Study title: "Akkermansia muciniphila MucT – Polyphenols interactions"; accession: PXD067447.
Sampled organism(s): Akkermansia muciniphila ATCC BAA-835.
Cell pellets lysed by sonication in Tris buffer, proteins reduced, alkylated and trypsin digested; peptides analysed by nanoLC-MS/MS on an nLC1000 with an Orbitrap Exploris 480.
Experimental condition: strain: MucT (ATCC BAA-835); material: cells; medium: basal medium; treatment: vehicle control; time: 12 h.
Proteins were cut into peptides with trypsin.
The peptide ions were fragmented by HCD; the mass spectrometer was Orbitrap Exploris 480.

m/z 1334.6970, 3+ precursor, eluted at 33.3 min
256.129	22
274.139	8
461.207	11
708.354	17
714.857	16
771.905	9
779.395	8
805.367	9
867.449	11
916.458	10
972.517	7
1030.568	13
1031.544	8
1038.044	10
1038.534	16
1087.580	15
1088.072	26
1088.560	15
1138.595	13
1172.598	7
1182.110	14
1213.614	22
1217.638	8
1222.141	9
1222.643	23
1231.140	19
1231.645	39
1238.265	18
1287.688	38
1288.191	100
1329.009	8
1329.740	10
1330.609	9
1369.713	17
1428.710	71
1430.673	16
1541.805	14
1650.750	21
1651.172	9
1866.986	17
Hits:
1. KGDNNKKVGIGSSVGEYPLMVTSVLPGEDGSTVVAGNAVR - 60%
2. none of these - 40%
Observed mass: 4001.069 Da
Fragment matches:
256.129,internal-SSV-H2O
274.139,internal-SSV
714.857,y15²⁺
867.449,b17²⁺
972.517,b19²⁺
1030.568,y11
1038.044,b20²⁺
1087.580,b21²⁺
1172.598,b23-H2O²⁺
1222.141,b24-H2O²⁺
1222.643,b24-NH3²⁺
1231.140,b24²⁺
1231.645,b24²⁺ isotope
1287.688,b25²⁺
1288.191,b25²⁺ isotope
1329.009,parent-NH3³⁺
1428.710,y15
1541.805,y16